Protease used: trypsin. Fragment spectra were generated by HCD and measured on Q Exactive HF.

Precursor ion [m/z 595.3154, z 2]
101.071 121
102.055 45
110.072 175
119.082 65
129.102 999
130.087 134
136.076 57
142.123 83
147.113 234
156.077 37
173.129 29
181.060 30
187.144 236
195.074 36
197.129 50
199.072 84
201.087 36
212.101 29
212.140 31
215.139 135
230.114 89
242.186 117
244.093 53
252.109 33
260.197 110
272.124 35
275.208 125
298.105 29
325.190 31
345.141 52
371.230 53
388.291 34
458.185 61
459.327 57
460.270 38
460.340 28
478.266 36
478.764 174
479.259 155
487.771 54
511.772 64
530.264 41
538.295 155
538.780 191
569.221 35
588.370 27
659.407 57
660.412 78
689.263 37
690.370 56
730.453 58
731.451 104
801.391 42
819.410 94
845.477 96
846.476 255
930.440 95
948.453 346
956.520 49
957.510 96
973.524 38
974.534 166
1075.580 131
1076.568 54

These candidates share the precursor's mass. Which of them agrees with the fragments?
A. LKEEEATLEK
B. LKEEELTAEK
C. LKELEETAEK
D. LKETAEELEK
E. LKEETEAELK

The peptide is LKEETEAELK (E). Matched b and y ions: 9 for A, 8 for B, 7 for C, 8 for D and 11 for E.

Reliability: 0.90
Interpreted peaks:
102.06,immonium E
129.10,y1-H2O
130.09,y1-NH3
147.11,y1
242.19,b2
260.20,y2
371.23,b3
460.27,y4
530.26,y9-NH3 2+
538.78,y9 2+
690.37,y6
801.39,b7
819.41,y7
930.44,b8
948.45,y8
Likely interfering peptide: ITQDAAEAIKK [z=2] - b2 215.14, y2 275.21, y3 388.29, y4 459.33, y5 588.37, y6 659.41, y8 845.48